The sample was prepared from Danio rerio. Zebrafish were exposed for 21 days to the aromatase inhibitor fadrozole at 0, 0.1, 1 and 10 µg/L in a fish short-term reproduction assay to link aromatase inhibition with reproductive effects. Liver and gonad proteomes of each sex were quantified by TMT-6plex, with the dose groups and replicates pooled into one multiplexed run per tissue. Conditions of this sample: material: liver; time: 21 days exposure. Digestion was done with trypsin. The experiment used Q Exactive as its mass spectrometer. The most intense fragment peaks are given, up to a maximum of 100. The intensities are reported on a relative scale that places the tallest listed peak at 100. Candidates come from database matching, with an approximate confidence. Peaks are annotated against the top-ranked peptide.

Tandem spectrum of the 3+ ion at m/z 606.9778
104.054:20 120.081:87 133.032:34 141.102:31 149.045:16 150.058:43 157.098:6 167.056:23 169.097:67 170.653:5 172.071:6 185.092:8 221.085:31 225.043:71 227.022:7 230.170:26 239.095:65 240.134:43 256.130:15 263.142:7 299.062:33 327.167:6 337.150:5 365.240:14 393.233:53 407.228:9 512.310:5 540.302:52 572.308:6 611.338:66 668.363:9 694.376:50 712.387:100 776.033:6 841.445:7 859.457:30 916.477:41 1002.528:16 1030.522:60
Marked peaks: 150.058 is y1, 263.142 is y2, 393.233 is b1, 540.302 is b2, 611.338 is b3, 712.387 is b4, 859.457 is b5, 916.477 is b6, 1030.522 is b7, 694.376 is b4-H2O, 841.445 is b5-H2O, 365.240 is a1, 512.310 is a2, 1002.528 is a7, 141.102 is internal PA-CO, 157.098 is internal SP-CO, 169.097 is internal PA, 172.071 is internal GN, 185.092 is internal SP, 240.134 is internal PAA, 256.130 is internal SPA, 327.167 is internal SPAA, 104.054 is imm. M, 120.081 is imm. F, 230.170 is cleaved tag
Ranking:
- (tmt)-YFATFGNLSSPAAIM (confidence 99%)
PTMs: a TMT 6/10/11-plex tag on the N-terminus | Formula: C82[13C]4H128N17[15N]O23S | Calculated mass: 1817.9225 Da | Matched intensity: 73% | Cleavages seen: 9 of 14 | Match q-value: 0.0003 | Order taken from the database: L8-A13